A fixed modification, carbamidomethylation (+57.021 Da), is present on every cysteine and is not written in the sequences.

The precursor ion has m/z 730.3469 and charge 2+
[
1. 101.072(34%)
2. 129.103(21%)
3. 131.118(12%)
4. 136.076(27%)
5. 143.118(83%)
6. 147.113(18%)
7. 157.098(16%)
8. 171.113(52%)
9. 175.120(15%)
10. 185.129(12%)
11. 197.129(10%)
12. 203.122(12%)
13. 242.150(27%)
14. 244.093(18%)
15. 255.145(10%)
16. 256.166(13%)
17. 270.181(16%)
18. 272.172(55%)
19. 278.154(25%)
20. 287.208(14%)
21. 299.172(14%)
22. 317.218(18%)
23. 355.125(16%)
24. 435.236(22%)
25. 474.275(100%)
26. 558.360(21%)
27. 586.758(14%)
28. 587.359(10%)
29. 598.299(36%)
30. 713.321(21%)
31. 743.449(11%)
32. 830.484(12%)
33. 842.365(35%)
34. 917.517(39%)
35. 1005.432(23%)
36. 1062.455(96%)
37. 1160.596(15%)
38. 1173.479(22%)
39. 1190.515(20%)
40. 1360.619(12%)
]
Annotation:
101.072,Q immonium
129.103,a2
136.076,Y immonium
143.118,internal GL-CO
157.098,b2
171.113,internal GL
175.120,y1
242.150,internal LQ
255.145,y2-NH3
270.181,b3
272.172,y2
299.172,internal GLQ
435.236,y3
586.758,y9-H2O++
598.299,y4
713.321,y5
842.365,y6
1005.432,y7
1062.455,y8
1173.479,y9-NH3
1190.515,y9
1360.619,y11
Leading candidate: VGLQGYEDYYPR, probability 0.99
Monoisotopic mass: 1458.6779 Da | Precursor error: +0.9 ppm | Matched intensity: 64% | Cleavages seen: 11 of 11 | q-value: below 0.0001 | Species: Paracoccus denitrificans | Order not fixed by the main ion series: none

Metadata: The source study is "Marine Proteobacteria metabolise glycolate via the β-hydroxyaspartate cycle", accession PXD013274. Sample organism: Paracoccus denitrificans PD1222. Sample details: strain: PD1222; material: cells; time: mid-exponential phase; extract: SDS lysate, tryptic peptides (SP3). Cleavage enzyme: trypsin. Spectrometer: Q Exactive.